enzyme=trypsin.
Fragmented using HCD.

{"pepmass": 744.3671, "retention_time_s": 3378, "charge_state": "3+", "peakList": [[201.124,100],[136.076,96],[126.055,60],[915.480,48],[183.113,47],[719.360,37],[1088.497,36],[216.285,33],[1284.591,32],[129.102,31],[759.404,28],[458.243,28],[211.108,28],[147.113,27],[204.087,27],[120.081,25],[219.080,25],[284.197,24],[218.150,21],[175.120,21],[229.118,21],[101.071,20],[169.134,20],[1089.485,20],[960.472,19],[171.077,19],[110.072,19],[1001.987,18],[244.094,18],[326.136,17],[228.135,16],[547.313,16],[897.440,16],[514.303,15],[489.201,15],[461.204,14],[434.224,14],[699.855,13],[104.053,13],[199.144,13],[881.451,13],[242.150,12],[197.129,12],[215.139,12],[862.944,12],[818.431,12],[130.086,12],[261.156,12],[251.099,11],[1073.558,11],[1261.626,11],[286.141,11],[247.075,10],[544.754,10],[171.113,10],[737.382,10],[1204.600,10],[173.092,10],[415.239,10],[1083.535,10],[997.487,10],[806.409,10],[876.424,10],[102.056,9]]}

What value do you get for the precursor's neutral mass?
Multiplying (m/z − 1.00728) by 3 gives a neutral mass of 2230.079 Da.

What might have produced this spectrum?
EVDYINVHGTSTPVGDISEAK, 99%

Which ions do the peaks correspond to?
147.113 y1 +K; 218.150 y2 +A; 434.224 y4 +SE; 547.313 y5 +I; 719.360 y7 +GD; 818.431 y8 +V; 915.480 y9 +P; 458.243 y9²⁺; 1204.600 y12 +TST; 1261.626 y13 +G; 699.855 y14²⁺ +H; 806.409 y16²⁺ +NV; 862.944 y17²⁺ +I; 1001.987 y19²⁺ +DY; 229.118 b2 +EV; 129.102 y1-H2O; 130.086 y1-NH3; 211.108 b2-H2O; 326.136 b3-H2O; 489.201 b4-H2O; 102.056 a1; 201.124 a2; 169.134 PV-CO internal; 197.129 PV internal; 228.135 IN internal; 286.141 STP internal; 110.072 immonium H; 136.076 immonium Y

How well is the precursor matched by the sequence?
The error is +1.8 ppm, given a calculated m/z of 744.3657.